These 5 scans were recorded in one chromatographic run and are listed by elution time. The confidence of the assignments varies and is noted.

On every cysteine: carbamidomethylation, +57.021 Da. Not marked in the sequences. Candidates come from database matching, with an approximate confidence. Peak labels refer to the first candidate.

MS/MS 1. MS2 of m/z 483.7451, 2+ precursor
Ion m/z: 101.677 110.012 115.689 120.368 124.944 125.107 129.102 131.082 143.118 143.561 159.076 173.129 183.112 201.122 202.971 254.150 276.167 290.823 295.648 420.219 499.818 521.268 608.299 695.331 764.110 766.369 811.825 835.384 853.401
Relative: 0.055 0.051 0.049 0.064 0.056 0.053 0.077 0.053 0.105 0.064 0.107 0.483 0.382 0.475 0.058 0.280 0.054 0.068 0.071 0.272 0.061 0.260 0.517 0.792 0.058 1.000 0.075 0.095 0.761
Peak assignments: y2 (276.167) | y4 (420.219) | y5 (521.268) | y6 (608.299) | y7 (695.331) | y8 (766.369) | y9 (853.401) | b2 (201.122) | y6-H2O++ (295.648) | y9-H2O (835.384) | b2-H2O (183.112) | b3-H2O (254.150) | a2 (173.129) | SA-CO internal (131.082) | SA internal (159.076)
Candidate: LSASSTGSTR (confidence 99%)
Error: -2.2 ppm; Share of listed intensity explained: 86%

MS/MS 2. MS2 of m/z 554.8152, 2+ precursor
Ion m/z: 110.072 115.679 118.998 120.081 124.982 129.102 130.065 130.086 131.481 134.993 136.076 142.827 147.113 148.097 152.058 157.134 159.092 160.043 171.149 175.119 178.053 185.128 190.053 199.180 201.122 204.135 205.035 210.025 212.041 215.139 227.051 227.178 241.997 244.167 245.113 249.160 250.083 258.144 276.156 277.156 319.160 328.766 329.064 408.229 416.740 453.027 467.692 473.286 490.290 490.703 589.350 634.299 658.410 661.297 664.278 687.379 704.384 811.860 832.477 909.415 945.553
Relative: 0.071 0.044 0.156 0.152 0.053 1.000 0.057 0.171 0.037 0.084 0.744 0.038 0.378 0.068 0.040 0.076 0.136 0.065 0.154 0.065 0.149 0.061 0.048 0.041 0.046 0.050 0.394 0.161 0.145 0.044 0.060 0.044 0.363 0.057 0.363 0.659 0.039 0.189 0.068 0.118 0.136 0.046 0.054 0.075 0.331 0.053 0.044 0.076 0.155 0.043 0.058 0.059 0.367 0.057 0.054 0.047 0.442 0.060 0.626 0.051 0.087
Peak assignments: y1 (147.113) | y2 (276.156) | y4 (490.290) | y5 (589.350) | y6 (704.384) | y7 (832.477) | y7++ (416.740) | y8 (945.553) | y8++ (473.286) | b2 (277.156) | y1-H2O (129.102) | y1-NH3 (130.086) | y2-H2O (258.144) | b7-H2O++ (408.229) | a2 (249.160) | VT internal (201.122) | TL internal (215.139) | immonium Y (136.076)
Candidate: YLKDVTLQ(+0.98)K (confidence 99%)
Error: -1.6 ppm; Share of listed intensity explained: 55%

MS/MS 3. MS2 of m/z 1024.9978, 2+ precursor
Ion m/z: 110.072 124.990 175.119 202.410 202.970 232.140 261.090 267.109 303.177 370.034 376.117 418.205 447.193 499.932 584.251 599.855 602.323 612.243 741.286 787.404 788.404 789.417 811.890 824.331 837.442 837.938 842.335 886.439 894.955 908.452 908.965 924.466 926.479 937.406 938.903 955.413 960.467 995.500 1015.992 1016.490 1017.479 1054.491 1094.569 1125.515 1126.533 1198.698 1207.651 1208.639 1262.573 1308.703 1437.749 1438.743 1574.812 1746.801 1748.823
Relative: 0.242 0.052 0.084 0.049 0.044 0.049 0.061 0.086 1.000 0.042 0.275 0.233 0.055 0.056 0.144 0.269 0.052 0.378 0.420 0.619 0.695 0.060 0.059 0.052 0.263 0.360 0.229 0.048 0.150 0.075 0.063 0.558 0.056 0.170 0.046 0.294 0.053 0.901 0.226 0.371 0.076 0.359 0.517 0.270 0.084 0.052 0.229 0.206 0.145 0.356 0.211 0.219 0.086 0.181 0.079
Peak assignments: y1 (175.119) | y2 (232.140) | y3 (303.177) | y4 (418.205) | y6 (602.323) | y8 (787.404) | y9 (924.466) | y10 (995.500) | y11 (1094.569) | y12 (1207.651) | y13 (1308.703) | y14 (1437.749) | y15 (1574.812) | y16++ (837.442) | y17++ (894.955) | b2 (261.090) | b3 (376.117) | b5 (612.243) | b6 (741.286) | b7 (842.335) | b8 (955.413) | b9 (1054.491) | b10 (1125.515) | b11 (1262.573) | b16 (1746.801) | y17-NH3++ (886.439) | b7-H2O (824.331) | b8-H2O (937.406) | a5 (584.251) | precursor-H2O++ (1015.992) | precursor-NH3++ (1016.490) | HQ(+0.98) internal (267.109) | immonium H (110.072) | y16++ isotope (837.938) | y14 isotope (1438.743)
Candidate: MEDVHQ(+0.98)TLVAHGQALDAGR (confidence 99%)
Error: +3.2 ppm; Share of listed intensity explained: 82%

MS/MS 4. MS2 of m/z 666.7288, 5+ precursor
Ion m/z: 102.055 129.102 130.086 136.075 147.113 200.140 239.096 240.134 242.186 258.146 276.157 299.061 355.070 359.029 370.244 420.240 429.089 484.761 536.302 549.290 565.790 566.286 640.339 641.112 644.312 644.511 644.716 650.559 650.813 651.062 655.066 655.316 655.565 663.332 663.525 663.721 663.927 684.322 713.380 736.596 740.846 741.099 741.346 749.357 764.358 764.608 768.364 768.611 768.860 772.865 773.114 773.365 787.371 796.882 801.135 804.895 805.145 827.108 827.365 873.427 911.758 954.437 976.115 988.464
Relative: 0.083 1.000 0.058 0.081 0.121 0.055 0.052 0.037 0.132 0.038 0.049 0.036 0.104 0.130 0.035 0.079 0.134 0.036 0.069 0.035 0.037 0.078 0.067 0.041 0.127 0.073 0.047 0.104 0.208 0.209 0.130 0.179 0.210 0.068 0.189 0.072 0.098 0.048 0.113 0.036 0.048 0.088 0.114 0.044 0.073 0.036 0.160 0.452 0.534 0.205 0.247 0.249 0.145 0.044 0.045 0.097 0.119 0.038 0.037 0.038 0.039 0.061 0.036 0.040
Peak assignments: y1 (147.113) | y2 (276.157) | y5 (640.339) | y7++ (420.240) | y8++ (484.761) | y19+++ (787.371) | y23+++ (954.437) | b2 (242.186) | b3 (370.244) | b6 (713.380) | y1-H2O (129.102) | y1-NH3 (130.086) | y2-H2O (258.146) | immonium E (102.055)
Candidate: LKQVEDEKN(+0.98)SFREQLEEEEEAKHNLEK (confidence 50%); or LKQVEDEKNSFREQ(+0.98)LEEEEEAKHNLEK (confidence 35%)
The fragments leave the site open.

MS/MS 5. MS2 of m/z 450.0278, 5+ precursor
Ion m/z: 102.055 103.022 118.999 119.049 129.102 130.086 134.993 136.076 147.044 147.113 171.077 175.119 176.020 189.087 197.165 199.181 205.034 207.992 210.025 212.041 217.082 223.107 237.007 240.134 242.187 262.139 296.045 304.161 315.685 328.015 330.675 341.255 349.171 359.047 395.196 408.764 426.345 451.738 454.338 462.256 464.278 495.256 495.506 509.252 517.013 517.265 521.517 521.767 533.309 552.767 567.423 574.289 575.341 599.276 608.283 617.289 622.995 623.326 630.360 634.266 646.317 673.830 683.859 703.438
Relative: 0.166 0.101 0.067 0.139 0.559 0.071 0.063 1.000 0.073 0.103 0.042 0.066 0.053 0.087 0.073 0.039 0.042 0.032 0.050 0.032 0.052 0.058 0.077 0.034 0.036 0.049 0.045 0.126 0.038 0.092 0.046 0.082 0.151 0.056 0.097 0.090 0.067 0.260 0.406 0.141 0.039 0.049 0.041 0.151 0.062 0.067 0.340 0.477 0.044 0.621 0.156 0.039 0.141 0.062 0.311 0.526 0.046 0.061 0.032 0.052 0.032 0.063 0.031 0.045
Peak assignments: y1 (147.113) | y2 (262.139) | y3 (349.171) | y4 (462.256) | y5 (575.341) | y6 (703.438) | y7++ (408.764) | y11++ (683.859) | y15+++ (622.995) | y1-H2O (129.102) | y1-NH3 (130.086) | y8-H2O++ (464.278) | a2 (223.107) | immonium E (102.055) | immonium Y (136.076) | y15+++ isotope (623.326)
Candidate: YSEKEDKYEEEIKLLSDK (confidence 99%)
Error: +1.1 ppm; Share of listed intensity explained: 33%

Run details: Biological source: Homo sapiens. Sample details: strain: HUVEC; material: endothelial cell lysate immunoprecipitate; genotype: p130Cas 15F mutant overexpression; treatment: VEGF; time: 10 min; extract: p130Cas IP; method: nanoLC-MS/MS Q Exactive, label-free DDA. Peptides were generated by digestion with trypsin. Ion dissociation was performed by HCD.